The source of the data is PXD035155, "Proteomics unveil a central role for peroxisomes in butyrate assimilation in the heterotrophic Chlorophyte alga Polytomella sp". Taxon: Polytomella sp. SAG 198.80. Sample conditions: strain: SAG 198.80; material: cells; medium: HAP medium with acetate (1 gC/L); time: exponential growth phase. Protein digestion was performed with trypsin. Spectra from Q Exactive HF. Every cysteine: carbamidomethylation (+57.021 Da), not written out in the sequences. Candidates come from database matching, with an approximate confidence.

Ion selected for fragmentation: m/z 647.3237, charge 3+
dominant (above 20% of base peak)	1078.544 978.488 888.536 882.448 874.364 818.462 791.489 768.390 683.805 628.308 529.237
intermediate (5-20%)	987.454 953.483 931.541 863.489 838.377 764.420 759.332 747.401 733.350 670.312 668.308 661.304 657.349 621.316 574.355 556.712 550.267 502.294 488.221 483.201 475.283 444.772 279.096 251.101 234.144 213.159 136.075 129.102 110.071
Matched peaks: 234.144: y(2) | 475.283: y(5) | 574.355: y(6) | 279.096: b(2) | 529.237: b(4) | 628.308: b(5) | 759.332: b(6) | 874.364: b(7) | 987.454: b(8) | 683.805: b(12)^2 | 733.350: b(13)^2 | 129.102: y(1)-18 | 251.101: a(2) | 483.201: int(HVMD) | 110.071: imm. H | 136.075: imm. Y
Leading candidate: DYIHVMDLANGHVAAVSK (confidence 90%)
Modified residues: none; Elemental formula: C85H134N24O26S; Calculated monoisotopic mass: 1938.9622 Da; Error: -6.6 ppm; Intensity explained: 32%; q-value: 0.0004; Observed mass: 1938.949 Da; Residues the ladder does not order: D1-Y2, I3-H4, A9-H12, A14-V16, S17-K18